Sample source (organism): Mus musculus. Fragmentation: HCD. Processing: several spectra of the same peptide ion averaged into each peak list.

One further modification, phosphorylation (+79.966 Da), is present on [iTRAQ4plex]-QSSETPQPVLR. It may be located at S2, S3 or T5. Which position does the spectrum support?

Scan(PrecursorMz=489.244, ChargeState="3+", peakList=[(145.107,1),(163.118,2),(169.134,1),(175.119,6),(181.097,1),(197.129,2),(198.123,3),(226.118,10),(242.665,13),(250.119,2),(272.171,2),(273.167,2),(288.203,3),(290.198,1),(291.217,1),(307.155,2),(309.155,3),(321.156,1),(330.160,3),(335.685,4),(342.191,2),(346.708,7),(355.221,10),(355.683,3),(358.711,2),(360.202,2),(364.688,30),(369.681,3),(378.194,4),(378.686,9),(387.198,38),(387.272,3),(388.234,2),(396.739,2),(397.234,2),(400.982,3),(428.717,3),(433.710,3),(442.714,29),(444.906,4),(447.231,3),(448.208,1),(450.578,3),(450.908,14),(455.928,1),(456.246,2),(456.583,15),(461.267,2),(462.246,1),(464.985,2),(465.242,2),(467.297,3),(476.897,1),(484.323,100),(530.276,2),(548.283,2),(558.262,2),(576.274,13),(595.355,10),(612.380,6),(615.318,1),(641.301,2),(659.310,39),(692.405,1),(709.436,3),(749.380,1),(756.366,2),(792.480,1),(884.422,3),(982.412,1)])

Ion evidence (b3 at 447.231 and b4 at 576.274) fits T5, not S3. Fits T5, not S2: b2 at 360.202, b3 at 447.231 and b4 at 576.274. Site assignment: T5 ([iTRAQ4plex]-QSSET[Phospho]PQPVLR).

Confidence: very strong, 99%
Fragment matches: 145.107 whole tag, 169.134 int. PV-28, 175.119 y1, 197.129 int. PV, 198.123 int. PQ-28, 226.118 int. PQ, 242.665 y4(2+), 273.167 b1, 288.203 y2, 342.191 b2-18, 346.708 y6-17(2+), 355.221 y6(2+), 360.202 b2, 387.272 y3, 396.739 y7-98(2+), 397.234 y7-98(2+) 13C, 447.231 b3, 456.583 precursor-98(3+), 467.297 y4-17, 484.323 y4, 548.283 a4, 558.262 b4-18, 576.274 b4, 595.355 y5-17, 612.380 y5, 659.310 b5-98, 692.405 y6-17, 709.436 y6, 756.366 b6-98, 884.422 b7-98